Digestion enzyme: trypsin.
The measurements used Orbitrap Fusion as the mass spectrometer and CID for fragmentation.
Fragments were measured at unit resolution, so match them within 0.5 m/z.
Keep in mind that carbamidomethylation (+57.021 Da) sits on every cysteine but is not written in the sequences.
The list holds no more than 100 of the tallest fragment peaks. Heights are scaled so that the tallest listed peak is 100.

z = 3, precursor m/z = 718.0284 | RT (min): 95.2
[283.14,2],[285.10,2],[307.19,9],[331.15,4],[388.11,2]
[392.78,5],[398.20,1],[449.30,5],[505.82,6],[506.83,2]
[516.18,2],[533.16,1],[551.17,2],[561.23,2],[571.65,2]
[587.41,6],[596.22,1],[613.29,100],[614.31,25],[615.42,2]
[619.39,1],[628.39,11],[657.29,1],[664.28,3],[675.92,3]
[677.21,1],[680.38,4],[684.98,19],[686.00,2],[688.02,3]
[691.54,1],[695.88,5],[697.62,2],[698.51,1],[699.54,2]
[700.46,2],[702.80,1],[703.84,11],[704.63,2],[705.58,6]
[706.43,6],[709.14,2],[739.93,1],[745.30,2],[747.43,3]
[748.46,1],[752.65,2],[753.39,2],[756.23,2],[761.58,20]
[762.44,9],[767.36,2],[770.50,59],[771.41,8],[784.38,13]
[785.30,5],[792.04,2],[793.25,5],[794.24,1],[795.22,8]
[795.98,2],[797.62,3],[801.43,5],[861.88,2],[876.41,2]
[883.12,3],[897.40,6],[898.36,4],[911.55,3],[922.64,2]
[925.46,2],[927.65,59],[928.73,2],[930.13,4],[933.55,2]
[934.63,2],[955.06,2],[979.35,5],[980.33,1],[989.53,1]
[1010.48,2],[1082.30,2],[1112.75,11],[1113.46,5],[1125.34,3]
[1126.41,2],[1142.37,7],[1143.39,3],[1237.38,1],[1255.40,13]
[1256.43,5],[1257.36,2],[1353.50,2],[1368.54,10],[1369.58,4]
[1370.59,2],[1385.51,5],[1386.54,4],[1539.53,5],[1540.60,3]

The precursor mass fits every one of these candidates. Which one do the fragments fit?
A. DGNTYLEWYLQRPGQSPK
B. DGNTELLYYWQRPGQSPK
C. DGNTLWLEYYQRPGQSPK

(A)

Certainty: 90%
Fragment ions: 331.15 [y3], 613.29 [y6], 307.19 [y6^2], 897.40 [y8], 449.30 [y8^2], 1010.48 [y9], 505.82 [y9^2], 587.41 [y10^2], 680.38 [y11^2], 801.43 [y13^2], 883.12 [y14^2], 933.55 [y15^2], 664.28 [b6], 793.25 [b7], 979.35 [b8], 1142.37 [b9], 1255.40 [b10], 628.39 [b10^2], 1539.53 [b12], 770.50 [b12^2], 911.55 [b15^2], 955.06 [b16^2], 1125.34 [b9-NH3], 761.58 [b12-H2O^2], 614.31 [y6 13C], 794.24 [b7 13C], 898.36 [y8 13C], 980.33 [b8 13C], 1126.41 [b9-NH3 13C], 1143.39 [b9 13C], 1256.43 [b10 13C], 1540.60 [b12 13C]